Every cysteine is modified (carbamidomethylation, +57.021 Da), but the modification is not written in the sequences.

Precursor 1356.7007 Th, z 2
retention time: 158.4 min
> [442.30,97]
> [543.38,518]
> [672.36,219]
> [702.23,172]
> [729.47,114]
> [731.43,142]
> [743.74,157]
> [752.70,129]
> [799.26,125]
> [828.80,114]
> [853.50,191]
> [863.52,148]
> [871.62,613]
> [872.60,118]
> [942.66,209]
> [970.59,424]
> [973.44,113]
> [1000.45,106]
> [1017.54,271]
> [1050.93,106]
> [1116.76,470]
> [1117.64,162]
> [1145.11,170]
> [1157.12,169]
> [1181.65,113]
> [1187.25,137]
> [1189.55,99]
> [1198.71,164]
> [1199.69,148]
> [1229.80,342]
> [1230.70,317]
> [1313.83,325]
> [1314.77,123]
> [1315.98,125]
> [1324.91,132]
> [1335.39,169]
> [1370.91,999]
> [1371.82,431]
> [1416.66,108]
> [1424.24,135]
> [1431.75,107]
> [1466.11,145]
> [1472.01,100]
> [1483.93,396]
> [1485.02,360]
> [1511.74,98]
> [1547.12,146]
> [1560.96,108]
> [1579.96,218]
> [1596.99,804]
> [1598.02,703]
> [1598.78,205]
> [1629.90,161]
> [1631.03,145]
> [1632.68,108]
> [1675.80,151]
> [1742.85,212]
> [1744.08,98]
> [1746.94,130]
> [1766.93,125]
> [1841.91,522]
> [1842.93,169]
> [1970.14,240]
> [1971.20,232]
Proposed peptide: [Delta:H(2)C(2)]-NFIGDEPFAVLLGDDIVQAETPGLR, 0.90
Precursor error: +2.3 ppm
Intensity explained: 75%
Backbone bonds with an ion: 15 of 24
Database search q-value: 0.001
From protein: UTP--glucose-1-phosphate uridylyltransferase (gtaB, Q05852)
Species: Bacillus subtilis
Peak labels: 442.30 [y4], 543.38 [y5], 672.36 [y6], 702.23 [b6], 743.74 [y7], 799.26 [y15++ or b7], 853.50 [y8-H2O], 871.62 [y8], 872.60 [y8 13C], 970.59 [y9], 1000.45 [b9-NH3], 1017.54 [b9], 1116.76 [b10], 1117.64 [b10 13C], 1181.65 [y11-NH3], 1198.71 [y11], 1199.69 [y11 13C], 1229.80 [b11], 1230.70 [b11 13C], 1313.83 [y12], 1314.77 [y12 13C], 1324.91 [b12-H2O], 1370.91 [y13], 1371.82 [y13 13C], 1483.93 [y14], 1485.02 [y14 13C], 1579.96 [y15-NH3], 1596.99 [y15], 1598.02 [y15 13C], 1629.90 [b15], 1631.03 [b15 13C], 1742.85 [b16], 1766.93 [y17], 1841.91 [b17], 1842.93 [b17 13C], 1970.14 [b18], 1971.20 [b18 13C]

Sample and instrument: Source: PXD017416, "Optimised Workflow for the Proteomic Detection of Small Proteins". The biological material was derived from Bacillus subtilis subsp. subtilis str. 168. Recorded for this sample: strain: 168 trp+; material: cells; extract: trypsin digest; method: LTQ Orbitrap Elite, CID. Protease for the digest: trypsin. The technique used to fragment the peptides was CID. Fragments were measured at unit resolution, so match them within 0.5 m/z.